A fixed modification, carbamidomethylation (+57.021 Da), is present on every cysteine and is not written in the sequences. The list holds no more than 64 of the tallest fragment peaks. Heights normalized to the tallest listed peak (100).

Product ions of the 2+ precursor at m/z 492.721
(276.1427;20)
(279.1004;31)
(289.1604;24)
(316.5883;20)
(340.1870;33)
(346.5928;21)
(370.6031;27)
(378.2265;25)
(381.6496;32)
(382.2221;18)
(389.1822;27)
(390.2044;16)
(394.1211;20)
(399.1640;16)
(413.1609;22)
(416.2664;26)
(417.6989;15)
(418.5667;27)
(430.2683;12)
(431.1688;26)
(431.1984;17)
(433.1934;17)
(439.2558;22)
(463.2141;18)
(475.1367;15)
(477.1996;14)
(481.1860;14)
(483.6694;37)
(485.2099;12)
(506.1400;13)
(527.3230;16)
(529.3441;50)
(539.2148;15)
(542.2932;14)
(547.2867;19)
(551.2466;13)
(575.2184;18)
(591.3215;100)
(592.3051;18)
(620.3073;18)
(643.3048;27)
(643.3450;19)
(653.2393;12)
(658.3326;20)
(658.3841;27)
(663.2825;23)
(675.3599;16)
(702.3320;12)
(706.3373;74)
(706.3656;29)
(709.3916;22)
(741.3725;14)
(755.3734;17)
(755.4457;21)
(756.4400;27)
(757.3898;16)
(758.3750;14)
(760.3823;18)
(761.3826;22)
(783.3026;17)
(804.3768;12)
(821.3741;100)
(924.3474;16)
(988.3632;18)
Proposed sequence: YDDPM(ox)VTK
Confidence: probable, 90%
Modified residues: oxidation on M5
Backbone bonds with an ion: 3 of 7
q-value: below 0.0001
Taxon: Brucella abortus
Residues the ladder does not order: P4-K8
Assigned peaks: y5 (591.3215), y7 (821.3741), y6 (706.3373), b2 (279.1004), b3 (394.1211), y5-CH4SO (527.3230), y4-CH4SO (430.2683)

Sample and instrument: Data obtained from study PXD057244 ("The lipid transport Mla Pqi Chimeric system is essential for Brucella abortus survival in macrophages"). The sample comes from Brucella abortus. Conditions of this sample: material: cell lysate; extract: Strep-tag affinity pull-down of MpcA (MagStrep XT beads). Digestion protease: trypsin. Spectra from timsTOF Pro.